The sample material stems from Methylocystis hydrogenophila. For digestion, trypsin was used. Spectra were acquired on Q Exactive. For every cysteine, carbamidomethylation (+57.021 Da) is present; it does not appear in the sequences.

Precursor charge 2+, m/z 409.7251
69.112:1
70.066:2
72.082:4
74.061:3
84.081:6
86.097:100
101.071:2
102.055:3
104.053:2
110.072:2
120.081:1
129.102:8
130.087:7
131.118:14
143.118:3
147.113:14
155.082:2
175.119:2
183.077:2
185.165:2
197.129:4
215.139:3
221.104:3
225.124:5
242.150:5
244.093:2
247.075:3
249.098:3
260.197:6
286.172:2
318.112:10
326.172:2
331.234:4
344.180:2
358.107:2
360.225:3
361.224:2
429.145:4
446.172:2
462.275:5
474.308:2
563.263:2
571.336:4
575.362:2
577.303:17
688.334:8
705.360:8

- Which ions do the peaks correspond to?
  147.113 is y1 | 260.197 is y2 | 331.234 is y3 | 462.275 is y4 | 577.303 is y5 | 705.360 is y6 | 242.150 is b2 | 129.102 is y1-H2O | 130.087 is y1-NH3 | 688.334 is y6-NH3 | 344.180 is y6-H2O²⁺ | 225.124 is b2-NH3 | 244.093 is int(QD) | 247.075 is int(DM) | 318.112 is int(DMA) | 446.172 is int(QDMA) | 84.081 is immonium K-NH3 | 86.097 is immonium L/I | 101.071 is immonium Q | 104.053 is immonium M

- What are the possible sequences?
  1) LQDMALK [confident, 99%]

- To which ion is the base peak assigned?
  The ion immonium L/I accounts for m/z 86.097: the immonium ion of leucine or isoleucine.

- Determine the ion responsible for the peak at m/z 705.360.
  At m/z 705.360 the ion is y6, which denotes the last 6 residues (QDMALK), charge 1+.

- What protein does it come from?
  Propionyl-CoA carboxylase beta chain (LMG27198_08210, A0A9W6GRT5, Methylocystis echinoides), residues 112 to 118; the same sequence is also encoded elsewhere (other genes: 3).

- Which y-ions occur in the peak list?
  y1, y2, y3, y4, y5 and y6.